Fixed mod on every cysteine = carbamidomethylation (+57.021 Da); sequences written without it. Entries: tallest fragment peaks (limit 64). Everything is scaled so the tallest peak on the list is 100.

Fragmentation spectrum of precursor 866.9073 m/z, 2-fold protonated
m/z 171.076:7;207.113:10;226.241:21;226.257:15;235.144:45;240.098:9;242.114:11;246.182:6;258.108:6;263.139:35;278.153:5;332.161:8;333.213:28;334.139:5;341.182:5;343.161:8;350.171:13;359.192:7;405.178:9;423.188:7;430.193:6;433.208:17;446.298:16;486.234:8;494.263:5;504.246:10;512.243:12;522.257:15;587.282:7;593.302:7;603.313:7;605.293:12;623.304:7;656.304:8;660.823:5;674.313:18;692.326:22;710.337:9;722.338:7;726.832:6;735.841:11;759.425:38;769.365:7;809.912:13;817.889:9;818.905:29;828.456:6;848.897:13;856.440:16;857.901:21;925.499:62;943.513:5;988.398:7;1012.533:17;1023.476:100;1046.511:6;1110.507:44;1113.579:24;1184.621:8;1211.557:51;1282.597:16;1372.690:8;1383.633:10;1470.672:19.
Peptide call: VYSTATSPS(+79.97)PSEISVK (50%); VYSTATSPS(+79.97)PSELSVK (50%)
Peak labels for the first candidate:
m/z 235.14: a(2)+
m/z 246.18: y(2)+
m/z 263.14: b(2)+
m/z 332.16: b(3)-H2O+
m/z 333.21: y(3)+
m/z 350.17: b(3)+
m/z 423.19: internal YSTA
m/z 433.21: b(4)-H2O+
m/z 446.30: y(4)+
m/z 494.26: a(5)+
m/z 504.25: b(5)-H2O+
m/z 512.24: y(9)++
m/z 522.26: b(5)+
m/z 605.29: b(6)-H2O+
m/z 623.30: b(6)+
m/z 692.33: y(13)++
m/z 710.34: b(7)+
m/z 726.83: y(14)-H2O++
m/z 735.84: y(14)++
m/z 759.43: y(7)+
m/z 857.90: prec-H2O++
m/z 925.50: y(9)-H3PO4+
m/z 1012.53: y(10)-H3PO4+
m/z 1023.48: y(9)+
m/z 1110.51: y(10)+
m/z 1113.58: y(11)-H3PO4+
m/z 1184.62: y(12)-H3PO4+
m/z 1211.56: y(11)+
m/z 1282.60: y(12)+
m/z 1372.69: y(14)-H3PO4+
m/z 1383.63: y(13)+
m/z 1470.67: y(14)+

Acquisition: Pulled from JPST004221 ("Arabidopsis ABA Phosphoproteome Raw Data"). The biological source of the sample is Arabidopsis thaliana. Recorded for this sample: strain: Col-0; genotype: wild type; material: root; treatment: abscisic acid (ABA); dose: 50 µM; time: 0 min; extract: phosphopeptide enrichment (HAMMOC). The proteins underwent trypsin digestion. Instrument: Q Exactive, HCD.